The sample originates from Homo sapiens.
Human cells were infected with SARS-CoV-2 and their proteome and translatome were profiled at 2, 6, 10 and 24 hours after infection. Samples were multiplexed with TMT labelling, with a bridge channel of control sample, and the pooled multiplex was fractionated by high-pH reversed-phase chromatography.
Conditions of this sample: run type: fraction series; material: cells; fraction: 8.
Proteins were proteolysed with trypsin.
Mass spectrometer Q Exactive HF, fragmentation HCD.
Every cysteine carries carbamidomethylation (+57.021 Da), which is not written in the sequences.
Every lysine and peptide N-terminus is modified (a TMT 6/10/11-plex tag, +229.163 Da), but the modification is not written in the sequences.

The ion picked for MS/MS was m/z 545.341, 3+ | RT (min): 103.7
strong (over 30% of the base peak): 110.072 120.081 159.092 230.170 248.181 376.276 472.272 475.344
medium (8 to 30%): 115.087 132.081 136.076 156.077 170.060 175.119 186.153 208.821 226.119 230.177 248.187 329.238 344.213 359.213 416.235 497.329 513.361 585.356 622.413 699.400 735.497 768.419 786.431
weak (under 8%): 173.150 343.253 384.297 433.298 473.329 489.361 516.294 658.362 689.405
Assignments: y1 +K = 376.276, y2 +V = 475.344, y3 +F = 622.413, y4 +L = 735.497, b1 +N = 344.213, b2 +Q = 472.272, b3 +I = 585.356, b4 +N = 699.400, b5 +S = 786.431, b5-H2O = 768.419, imm. F = 120.081, intact tag = 230.170
Potential peptides:
* NQINSLLFVK	99%
Formula: C70[13C]8H130N16[15N]2O19
Matched intensity: 49%
Protein match: Sorting nexin-13 (SNX13, Q9Y5W8)
Residues: 332-341
Precursor neutral mass: 1633.001 Da